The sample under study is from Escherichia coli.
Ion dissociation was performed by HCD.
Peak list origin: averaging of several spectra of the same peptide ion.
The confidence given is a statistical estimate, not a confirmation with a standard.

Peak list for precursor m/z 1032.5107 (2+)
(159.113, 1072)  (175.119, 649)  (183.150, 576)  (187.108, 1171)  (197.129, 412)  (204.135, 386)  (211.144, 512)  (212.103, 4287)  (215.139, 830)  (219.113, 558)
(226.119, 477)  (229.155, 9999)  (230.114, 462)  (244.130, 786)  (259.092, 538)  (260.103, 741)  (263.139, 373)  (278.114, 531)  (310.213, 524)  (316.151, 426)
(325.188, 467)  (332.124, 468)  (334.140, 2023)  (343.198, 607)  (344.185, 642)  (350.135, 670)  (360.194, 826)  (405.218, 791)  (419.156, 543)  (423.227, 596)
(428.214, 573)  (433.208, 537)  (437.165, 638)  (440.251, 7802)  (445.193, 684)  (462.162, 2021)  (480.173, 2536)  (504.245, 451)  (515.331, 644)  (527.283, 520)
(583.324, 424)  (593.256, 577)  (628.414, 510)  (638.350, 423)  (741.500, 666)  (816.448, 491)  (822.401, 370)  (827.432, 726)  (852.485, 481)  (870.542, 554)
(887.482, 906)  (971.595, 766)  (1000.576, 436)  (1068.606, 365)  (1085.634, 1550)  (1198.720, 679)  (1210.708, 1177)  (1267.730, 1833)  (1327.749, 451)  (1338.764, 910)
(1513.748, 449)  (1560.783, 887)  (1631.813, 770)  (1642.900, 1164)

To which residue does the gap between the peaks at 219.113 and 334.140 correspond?
The spacing comes out at 115.027. That corresponds to aspartate (D), residue mass 115.027.

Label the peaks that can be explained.
187.108 (y(2)-NH3); 204.135 (y(2)); 219.113 (b(2)); 334.140 (b(3)); 405.218 (a(4)); 433.208 (b(4)); 504.245 (b(5)); 816.448 (y(8)); 887.482 (y(9)); 1000.576 (y(10)); 1210.708 (y(12)); 1267.730 (y(13)); 1338.764 (y(14)); 1560.783 (y(15)); 1631.813 (y(16))

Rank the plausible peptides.
FADVAC[Cysteinyl]AGPLLAAELDALGK (confidence 99%)

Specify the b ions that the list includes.
b2, b3, b4 and b5.

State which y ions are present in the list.
y2, y8, y9, y10, y12, y13, y14, y15 and y16.

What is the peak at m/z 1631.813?
That peak, m/z 1631.813, is y(16): the last 16 residues (ACAGPLLAAELDALGK), charge 1+.